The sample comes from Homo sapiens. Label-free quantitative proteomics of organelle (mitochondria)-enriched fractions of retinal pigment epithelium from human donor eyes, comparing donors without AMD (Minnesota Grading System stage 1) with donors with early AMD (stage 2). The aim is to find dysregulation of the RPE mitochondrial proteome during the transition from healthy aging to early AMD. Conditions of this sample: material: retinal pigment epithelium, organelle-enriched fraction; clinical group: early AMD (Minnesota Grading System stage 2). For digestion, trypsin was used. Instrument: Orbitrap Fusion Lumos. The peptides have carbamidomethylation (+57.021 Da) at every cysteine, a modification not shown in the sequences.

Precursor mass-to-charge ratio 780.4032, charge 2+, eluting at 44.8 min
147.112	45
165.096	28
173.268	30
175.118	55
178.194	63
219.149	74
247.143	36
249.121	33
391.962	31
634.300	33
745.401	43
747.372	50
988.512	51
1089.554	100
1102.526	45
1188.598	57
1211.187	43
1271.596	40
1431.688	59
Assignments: 175.12 = y(1) | 747.37 = y(6) | 988.51 = y(8) | 1089.55 = y(9) | 1188.60 = y(10) | 1431.69 = y(12)
Proposed sequence: KDQVTQLSQELDR [firm]
PTMs: none
Formula: C64H110N20O25
Precursor mass error: -2.1 ppm
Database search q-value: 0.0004
Taxon: Homo sapiens
Order not fixed by the main ion series: D2-Q3, Q6-L7, S8-D12